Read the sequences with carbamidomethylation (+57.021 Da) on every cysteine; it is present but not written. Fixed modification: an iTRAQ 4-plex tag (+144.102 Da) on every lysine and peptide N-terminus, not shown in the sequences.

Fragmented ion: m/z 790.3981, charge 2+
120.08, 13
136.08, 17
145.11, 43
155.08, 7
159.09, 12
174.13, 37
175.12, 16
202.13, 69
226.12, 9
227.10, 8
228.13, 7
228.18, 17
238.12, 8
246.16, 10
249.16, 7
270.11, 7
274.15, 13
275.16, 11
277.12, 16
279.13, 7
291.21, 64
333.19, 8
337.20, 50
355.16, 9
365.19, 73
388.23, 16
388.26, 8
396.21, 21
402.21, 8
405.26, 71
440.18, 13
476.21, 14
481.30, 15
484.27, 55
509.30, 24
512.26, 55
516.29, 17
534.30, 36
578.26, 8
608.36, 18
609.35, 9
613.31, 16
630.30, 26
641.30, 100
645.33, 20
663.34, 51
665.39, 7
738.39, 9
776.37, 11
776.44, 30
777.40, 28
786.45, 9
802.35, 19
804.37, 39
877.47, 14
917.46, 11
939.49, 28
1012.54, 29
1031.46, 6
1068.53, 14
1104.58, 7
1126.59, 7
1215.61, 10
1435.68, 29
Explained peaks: 641.30 is b4, 365.19 is b2, 405.26 is y2, 202.13 is b1, 291.21 is y1, 484.27 is a3, 512.26 is b3, 663.34 is y4, 337.20 is a2, 145.11 is cleaved tag, 804.37 is b5, 174.13 is a1, 534.30 is y3, 939.49 is y6, 645.33 is y4-H2O, 516.29 is y3-H2O, 136.08 is imm Y, 277.12 is internal FE, 388.23 is y2-NH3, 613.31 is a4, 1068.53 is y7, 120.08 is imm F, 440.18 is internal YFE, 917.46 is b6, 776.37 is a5, 1215.61 is y8
Rank 1: GYFEYIEENK
Est. probability: 0.99
Mods: only the fixed ones; Mass error: +0.4 ppm; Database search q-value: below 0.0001; Organism: Mus musculus

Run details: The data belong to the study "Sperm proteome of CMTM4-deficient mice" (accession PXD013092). Organism(s): Mus musculus. Experimental condition: material: sperm; itraq mix: Cmtm4 knockout and wild type. Cleaved with trypsin. The mass spectrometer used for acquisition was Q Exactive.